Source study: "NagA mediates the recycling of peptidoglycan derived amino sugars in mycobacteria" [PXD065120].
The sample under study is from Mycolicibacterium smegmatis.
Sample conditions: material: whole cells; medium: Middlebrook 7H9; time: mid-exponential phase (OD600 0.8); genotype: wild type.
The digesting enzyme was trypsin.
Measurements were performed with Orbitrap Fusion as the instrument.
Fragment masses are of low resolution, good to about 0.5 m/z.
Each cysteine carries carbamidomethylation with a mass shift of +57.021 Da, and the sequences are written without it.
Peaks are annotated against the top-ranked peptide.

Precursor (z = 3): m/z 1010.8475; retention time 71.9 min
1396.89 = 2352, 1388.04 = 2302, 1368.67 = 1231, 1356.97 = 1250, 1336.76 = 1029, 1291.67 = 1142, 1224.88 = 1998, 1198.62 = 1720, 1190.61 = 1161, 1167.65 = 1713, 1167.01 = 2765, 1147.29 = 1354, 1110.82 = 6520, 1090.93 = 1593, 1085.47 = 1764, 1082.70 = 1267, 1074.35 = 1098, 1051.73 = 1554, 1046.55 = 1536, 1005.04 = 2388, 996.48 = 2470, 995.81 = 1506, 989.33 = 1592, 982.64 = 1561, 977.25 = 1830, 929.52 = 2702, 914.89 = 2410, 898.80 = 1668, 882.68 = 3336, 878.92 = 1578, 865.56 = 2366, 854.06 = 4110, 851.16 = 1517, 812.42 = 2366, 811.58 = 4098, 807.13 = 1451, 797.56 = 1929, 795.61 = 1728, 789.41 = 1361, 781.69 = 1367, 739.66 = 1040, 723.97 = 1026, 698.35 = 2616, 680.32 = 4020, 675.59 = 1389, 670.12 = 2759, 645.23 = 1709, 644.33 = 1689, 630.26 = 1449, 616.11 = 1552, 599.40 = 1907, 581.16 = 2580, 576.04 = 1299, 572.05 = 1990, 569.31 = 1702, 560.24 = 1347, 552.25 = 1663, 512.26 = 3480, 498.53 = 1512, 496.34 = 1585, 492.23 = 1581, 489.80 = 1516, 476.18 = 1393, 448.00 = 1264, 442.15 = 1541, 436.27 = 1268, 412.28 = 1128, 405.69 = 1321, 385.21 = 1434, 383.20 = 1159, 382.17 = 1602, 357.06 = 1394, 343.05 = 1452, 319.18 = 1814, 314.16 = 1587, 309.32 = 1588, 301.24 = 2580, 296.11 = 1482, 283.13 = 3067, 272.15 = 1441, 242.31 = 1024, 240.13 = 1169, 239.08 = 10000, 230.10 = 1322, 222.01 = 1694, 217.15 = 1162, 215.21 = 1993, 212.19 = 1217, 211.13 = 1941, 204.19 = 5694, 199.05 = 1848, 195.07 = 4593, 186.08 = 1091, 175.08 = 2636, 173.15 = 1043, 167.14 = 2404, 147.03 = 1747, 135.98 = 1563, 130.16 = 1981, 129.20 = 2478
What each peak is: 147.03 y1 +K; 204.19 y2 +G; 319.18 y3 +D; 560.24 y6 +LGA; 929.52 y10; 1085.47 y11 +R; 1198.62 y12 +L; 854.06 y16 2+; 882.68 y17 2+ +G; 982.64 y19 2+ +TV; 1046.55 y21 2+ +GA; 1110.82 y23 2+ +GA; 1396.89 y29 2+; 239.08 b2 +TH; 296.11 b3 +G; 512.26 b5 +SE; 698.35 b7 +SV; 996.48 b11; 1051.73 b21 2+; 1356.97 b28 2+; 301.24 y3-H2O; 680.32 b7-H2O; 211.13 a2; 811.58 b8 or y25 3+; 1005.04 precursor-H2O 3+; 135.98 immonium Y
Plausible peptides:
* THGSESVIGAGATVGPFTYLRPGTNLGADGK: high
Modifications: none | Calculated mass: 3029.5207 Da | Precursor mass error: +0.0 ppm | Backbone bonds with an ion: 17 of 30 | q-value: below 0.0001 | Taxon: Mycolicibacterium smegmatis | Residues the ladder does not order: T1-H2, S4-E5, S6-V7, G9-A10, T13-V14, P16-Y19, P22-N25, L26-A28